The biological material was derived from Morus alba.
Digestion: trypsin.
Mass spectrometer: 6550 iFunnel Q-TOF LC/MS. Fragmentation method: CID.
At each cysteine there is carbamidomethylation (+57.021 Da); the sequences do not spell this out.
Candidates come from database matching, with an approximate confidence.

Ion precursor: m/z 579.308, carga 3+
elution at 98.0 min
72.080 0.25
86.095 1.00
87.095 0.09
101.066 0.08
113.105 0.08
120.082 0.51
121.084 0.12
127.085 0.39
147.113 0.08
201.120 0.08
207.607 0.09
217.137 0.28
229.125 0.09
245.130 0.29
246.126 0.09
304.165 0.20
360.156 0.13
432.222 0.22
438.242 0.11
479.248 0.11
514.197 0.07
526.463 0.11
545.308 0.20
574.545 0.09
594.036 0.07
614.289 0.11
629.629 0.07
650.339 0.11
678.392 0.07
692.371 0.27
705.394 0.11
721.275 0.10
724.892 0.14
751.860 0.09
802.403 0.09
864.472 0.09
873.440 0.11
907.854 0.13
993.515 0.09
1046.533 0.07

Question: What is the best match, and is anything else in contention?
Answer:
- IMDIASLEK[Carbamyl]FLQER [90%]

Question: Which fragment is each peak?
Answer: 86.095 is immonium L/I | 120.082 is immonium F | 245.130 is b(2) | 217.137 is a(2) | 692.371 is y(5) | 432.222 is y(3) | 304.165 is y(2) | 545.308 is y(4) | 360.156 is b(3) | 121.084 is immonium F 13C | 873.440 is b(8) | 207.607 is y(3)-H2O++

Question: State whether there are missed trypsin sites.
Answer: Missed sites: 0.

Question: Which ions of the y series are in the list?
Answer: y2, y3, y4 and y5.